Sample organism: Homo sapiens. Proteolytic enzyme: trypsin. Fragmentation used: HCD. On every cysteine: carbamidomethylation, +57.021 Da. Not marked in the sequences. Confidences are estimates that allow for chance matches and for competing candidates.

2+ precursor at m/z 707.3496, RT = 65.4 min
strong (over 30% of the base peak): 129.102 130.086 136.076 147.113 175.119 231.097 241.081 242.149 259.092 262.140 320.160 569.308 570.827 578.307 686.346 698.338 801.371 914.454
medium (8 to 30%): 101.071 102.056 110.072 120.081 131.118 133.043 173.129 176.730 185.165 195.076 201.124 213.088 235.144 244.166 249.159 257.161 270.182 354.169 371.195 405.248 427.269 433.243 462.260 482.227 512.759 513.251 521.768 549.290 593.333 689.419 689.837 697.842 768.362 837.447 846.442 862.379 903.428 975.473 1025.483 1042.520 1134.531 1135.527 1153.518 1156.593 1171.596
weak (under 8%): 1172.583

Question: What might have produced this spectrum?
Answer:
* EELQLDHSTVDK (prob. 99%)

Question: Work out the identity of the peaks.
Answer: immonium Q at 101.071, a1 at 102.056, immonium H at 110.072, y1-H2O at 129.102, y1-NH3 at 130.086, y1 at 147.113, int(TV-CO) at 173.129, int(TV) at 201.124, a2 at 231.097, b2-H2O at 241.081, int(LQ) at 242.149, b2 at 259.092, y2 at 262.140, b3-H2O at 354.169, int(ELQ) at 371.195, y4 at 462.260, b4-H2O at 482.227, y9-H2O^2 at 512.759, y9-NH3^2 at 513.251, y9^2 at 521.768, y5 at 549.290, y10-H2O^2 at 569.308, y10^2 at 578.307, y6 at 686.346, parent-H2O^2 at 698.338, y7 at 801.371, y8 at 914.454, y9-NH3 at 1025.483, y9 at 1042.520, b10-H2O at 1134.531, b10-NH3 at 1135.527

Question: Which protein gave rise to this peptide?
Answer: Rho guanine nucleotide exchange factor 28 (ARHGEF28, Q8N1W1), residues 881 to 892.

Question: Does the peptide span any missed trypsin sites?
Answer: No site was missed.

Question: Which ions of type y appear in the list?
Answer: y1, y2, y4, y5, y6, y7, y8, y9 and y10.

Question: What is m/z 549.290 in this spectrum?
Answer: m/z 549.290 corresponds to y5, i.e. the last 5 residues (STVDK), charge 1+.